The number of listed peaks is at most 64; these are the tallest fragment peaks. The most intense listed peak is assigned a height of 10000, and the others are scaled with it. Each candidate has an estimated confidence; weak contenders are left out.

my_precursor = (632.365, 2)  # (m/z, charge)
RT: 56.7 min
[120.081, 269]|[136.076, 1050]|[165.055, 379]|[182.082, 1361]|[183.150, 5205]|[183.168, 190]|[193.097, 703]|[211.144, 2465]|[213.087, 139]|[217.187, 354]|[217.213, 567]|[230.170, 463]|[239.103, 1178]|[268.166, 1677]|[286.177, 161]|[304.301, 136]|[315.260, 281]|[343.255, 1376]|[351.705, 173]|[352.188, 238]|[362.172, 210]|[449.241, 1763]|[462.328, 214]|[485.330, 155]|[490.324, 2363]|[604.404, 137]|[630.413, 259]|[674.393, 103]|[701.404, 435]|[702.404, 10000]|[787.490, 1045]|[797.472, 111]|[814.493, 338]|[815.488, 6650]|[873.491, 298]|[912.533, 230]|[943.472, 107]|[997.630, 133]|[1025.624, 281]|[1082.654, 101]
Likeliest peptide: [TMT6plex]-LFPDIPIGY
Probability correct: 0.99
Other possibilities: none
Modifications: a TMT 6/10/11-plex tag on the N-terminus | Matched intensity: 89% | Bonds covered: 7 of 8 | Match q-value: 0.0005 | Observed mass: 1262.715 Da | Specificity: one end was not made by the enzyme
Matched peaks:
y1: 182.08
y2: 239.10
y3: 352.19
y4: 449.24
b1: 343.26
b2: 490.32
b4: 702.40
b5: 815.49
b6: 912.53
b7: 1025.62
b8: 1082.65
b5-H2O: 797.47
a1: 315.26
a2: 462.33
a5: 787.49
a7: 997.63
IP-CO internal: 183.15
IP internal: 211.14
PD internal: 213.09
PIG internal: 268.17
imm. F: 120.08
imm. Y: 136.08
cleaved tag: 230.17

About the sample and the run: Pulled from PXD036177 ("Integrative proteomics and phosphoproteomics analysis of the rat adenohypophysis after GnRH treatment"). The sample was taken from Rattus norvegicus. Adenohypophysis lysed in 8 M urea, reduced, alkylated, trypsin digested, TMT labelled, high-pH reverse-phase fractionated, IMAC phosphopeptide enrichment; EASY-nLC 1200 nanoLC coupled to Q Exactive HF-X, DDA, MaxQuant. Conditions of this sample: material: adenohypophysis; multiplexed conditions: negative control and GnRH (gonadorelin) treated. Proteins were digested with trypsin. Method used for fragmentation: HCD.